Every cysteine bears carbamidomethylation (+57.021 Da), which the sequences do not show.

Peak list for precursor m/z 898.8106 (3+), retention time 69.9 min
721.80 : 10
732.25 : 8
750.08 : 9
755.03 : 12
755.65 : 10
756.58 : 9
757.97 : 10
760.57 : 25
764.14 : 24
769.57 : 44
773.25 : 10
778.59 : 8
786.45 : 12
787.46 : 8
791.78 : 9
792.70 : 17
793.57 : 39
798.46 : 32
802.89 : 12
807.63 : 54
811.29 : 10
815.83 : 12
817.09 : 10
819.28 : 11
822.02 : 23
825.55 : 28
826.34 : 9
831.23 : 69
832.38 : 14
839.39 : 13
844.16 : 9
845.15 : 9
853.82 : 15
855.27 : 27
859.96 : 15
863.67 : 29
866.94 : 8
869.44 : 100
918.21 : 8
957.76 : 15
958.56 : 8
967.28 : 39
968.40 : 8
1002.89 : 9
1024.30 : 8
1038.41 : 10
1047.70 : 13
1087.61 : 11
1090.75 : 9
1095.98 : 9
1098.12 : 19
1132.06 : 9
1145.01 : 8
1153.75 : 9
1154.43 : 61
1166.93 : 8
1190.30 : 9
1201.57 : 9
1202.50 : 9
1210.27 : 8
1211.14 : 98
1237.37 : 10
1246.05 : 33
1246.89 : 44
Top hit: DTKAEVKKQSKETMTKVCTLIANA
Match confidence: highly likely
Runners-up: n/a
Explained intensity: 38%
Taxon: Schizosaccharomyces pombe
Observed mass: 2693.410 Da
What each peak is:
| m/z | ion |
|---|---|
| 1090.75 | y10 |
| 802.89 | b14²⁺ |
| 967.28 | b17²⁺ +TKV |
| 1154.43 | b20²⁺ +CTL |
| 1211.14 | b21²⁺ +I |
| 807.63 | b21³⁺ |
| 1246.05 | b22²⁺ +A |
| 831.23 | b22³⁺ |
| 869.44 | b23³⁺ +N |

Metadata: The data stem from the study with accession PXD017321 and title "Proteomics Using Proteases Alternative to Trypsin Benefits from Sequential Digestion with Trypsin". This sample is of Schizosaccharomyces pombe OY26 origin. Experimental condition: strain: oy26; material: whole cell lysate; extract: in-gel digest with AspN. The proteins had been digested by Asp-N. Data were collected with CID fragmentation on LTQ Orbitrap Elite. Fragment tolerance: 0.5 m/z.